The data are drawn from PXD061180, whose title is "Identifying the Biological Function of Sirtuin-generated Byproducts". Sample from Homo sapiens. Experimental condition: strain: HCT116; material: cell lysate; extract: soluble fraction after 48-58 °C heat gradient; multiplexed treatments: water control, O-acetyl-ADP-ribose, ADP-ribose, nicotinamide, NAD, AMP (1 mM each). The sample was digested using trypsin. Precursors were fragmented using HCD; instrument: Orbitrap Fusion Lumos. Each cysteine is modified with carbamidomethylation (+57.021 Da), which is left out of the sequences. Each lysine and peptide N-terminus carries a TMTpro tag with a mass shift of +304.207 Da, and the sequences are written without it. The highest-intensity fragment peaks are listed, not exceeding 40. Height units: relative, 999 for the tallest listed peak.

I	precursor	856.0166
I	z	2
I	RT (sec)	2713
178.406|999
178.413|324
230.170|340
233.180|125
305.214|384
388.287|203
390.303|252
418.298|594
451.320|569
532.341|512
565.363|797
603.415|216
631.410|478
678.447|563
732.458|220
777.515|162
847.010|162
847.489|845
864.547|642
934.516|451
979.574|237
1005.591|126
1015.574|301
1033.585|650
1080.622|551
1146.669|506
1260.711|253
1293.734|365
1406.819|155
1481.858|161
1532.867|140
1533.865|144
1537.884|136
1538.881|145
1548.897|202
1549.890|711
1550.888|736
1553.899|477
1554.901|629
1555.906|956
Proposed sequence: LNVTDSVINK
Confidence: almost certain
Molecular formula: C63[13C]14H133N15[15N]4O23 | Monoisotopic mass: 1710.0173 Da | Precursor mass error: +0.8 ppm | Share of listed intensity explained: 60% | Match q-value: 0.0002 | Measured neutral mass: 1710.019 Da
What each peak is: 451.320 [y1]; 565.363 [y2]; 678.447 [y3]; 777.515 [y4]; 864.547 [y5]; 979.574 [y6]; 1080.622 [y7]; 1293.734 [y9]; 418.298 [b1]; 532.341 [b2]; 631.410 [b3]; 732.458 [b4]; 847.489 [b5]; 934.516 [b6]; 1033.585 [b7]; 1146.669 [b8]; 1260.711 [b9]; 1015.574 [b7-H2O]; 390.303 [a1]; 603.415 [a3]; 1005.591 [a7]; 847.010 [parent-H2O^2]; 305.214 [intact tag]